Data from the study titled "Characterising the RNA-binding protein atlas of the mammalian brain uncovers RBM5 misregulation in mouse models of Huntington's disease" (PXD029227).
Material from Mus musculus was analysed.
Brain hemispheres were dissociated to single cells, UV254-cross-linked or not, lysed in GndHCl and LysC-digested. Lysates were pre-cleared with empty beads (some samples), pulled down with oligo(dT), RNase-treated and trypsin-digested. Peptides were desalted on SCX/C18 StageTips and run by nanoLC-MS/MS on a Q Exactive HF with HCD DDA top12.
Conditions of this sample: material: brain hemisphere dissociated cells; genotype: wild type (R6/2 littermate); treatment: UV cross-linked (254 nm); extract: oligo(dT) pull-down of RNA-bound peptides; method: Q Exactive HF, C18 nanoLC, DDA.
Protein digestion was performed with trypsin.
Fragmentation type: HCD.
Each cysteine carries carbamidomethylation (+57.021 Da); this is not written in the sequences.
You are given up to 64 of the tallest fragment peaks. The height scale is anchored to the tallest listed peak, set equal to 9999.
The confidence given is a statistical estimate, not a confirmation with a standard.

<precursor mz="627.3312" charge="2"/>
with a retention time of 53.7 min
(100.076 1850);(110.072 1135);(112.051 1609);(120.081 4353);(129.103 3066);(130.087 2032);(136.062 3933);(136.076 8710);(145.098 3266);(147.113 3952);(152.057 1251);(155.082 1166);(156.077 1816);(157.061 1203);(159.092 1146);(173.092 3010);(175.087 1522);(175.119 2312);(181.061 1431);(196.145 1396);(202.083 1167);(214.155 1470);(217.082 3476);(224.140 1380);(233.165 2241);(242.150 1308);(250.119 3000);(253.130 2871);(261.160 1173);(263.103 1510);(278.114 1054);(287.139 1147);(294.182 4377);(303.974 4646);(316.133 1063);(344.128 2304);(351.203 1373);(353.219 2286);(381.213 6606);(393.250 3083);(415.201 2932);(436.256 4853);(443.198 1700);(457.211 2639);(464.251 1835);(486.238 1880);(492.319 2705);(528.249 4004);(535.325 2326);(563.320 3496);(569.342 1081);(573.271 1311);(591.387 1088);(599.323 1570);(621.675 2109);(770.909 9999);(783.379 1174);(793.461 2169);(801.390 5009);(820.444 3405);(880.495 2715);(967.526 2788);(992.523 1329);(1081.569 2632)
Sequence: ATNSSW[Oxidation]VVVFK
Match confidence: 90%
Chemical formula: C58H88N14O17
Theoretical neutral mass: 1252.6452 Da
Error: +2.1 ppm
Matched intensity: 27%
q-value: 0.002
From protein: Clathrin coat assembly protein AP180 (Snap91, Q61548)
Organism: Mus musculus
Measured neutral mass: 1252.648 Da
Assignments:
(100.076 1850) = ?;(110.072 1135) = ?;(112.051 1609) = ?;(120.081 4353) = Imm-F;(129.103 3066) = y1-H2O;(130.087 2032) = y1-NH3;(136.062 3933) = ?;(136.076 8710) = ?;(145.098 3266) = a2;(147.113 3952) = y1;(152.057 1251) = ?;(155.082 1166) = b2-H2O;(156.077 1816) = ?;(157.061 1203) = ?;(159.092 1146) = Imm-W;(173.092 3010) = b2;(175.087 1522) = ?;(175.119 2312) = ?;(181.061 1431) = ?;(196.145 1396) = ?;(202.083 1167) = ?;(214.155 1470) = ?;(217.082 3476) = ?;(224.140 1380) = ?;(233.165 2241) = ?;(242.150 1308) = ?;(250.119 3000) = ?;(253.130 2871) = ?;(261.160 1173) = ?;(263.103 1510) = ?;(278.114 1054) = ?;(287.139 1147) = b3;(294.182 4377) = y2;(303.974 4646) = ?;(316.133 1063) = ?;(344.128 2304) = ?;(351.203 1373) = ?;(353.219 2286) = ?;(381.213 6606) = ?;(393.250 3083) = y3;(415.201 2932) = ?;(436.256 4853) = ?;(443.198 1700) = ?;(457.211 2639) = ?;(464.251 1835) = ?;(486.238 1880) = ?;(492.319 2705) = y4;(528.249 4004) = ?;(535.325 2326) = ?;(563.320 3496) = ?;(569.342 1081) = ?;(573.271 1311) = ?;(591.387 1088) = y5;(599.323 1570) = ?;(621.675 2109) = ?;(770.909 9999) = ?;(783.379 1174) = ?;(793.461 2169) = y6;(801.390 5009) = ?;(820.444 3405) = ?;(880.495 2715) = y7;(967.526 2788) = y8;(992.523 1329) = ?;(1081.569 2632) = y9